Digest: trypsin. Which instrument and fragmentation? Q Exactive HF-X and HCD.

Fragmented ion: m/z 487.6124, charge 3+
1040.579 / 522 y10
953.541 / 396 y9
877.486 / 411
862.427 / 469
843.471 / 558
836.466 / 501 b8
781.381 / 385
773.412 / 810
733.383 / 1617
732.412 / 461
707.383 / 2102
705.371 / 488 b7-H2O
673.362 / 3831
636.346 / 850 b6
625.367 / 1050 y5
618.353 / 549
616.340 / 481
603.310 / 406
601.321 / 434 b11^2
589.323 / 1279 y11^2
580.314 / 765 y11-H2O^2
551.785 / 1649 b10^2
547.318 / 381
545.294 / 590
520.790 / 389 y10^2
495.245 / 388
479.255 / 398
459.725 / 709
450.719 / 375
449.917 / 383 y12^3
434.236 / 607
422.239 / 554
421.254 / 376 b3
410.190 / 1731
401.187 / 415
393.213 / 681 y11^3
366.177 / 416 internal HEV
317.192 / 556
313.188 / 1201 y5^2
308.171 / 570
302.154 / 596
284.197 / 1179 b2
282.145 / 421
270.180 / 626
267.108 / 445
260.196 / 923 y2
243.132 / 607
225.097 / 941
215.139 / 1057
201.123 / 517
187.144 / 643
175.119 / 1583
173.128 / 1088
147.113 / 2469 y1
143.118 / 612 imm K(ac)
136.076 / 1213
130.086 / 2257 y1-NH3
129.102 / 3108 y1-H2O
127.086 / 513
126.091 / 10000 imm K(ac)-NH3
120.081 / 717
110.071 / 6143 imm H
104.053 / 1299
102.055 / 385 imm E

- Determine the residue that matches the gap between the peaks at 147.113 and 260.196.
  Gap 113.083: leucine or isoleucine (L/I), residue mass 113.084.

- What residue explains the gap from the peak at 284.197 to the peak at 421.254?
  With a residue mass of 137.059, histidine (H) matches the gap of 137.057.

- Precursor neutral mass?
  It comes to 1459.815 Da, via (m/z − 1.00728) × 3.

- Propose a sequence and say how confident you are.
  LK(+42.01)HSGASLHEVIK
Estimated probability: 99%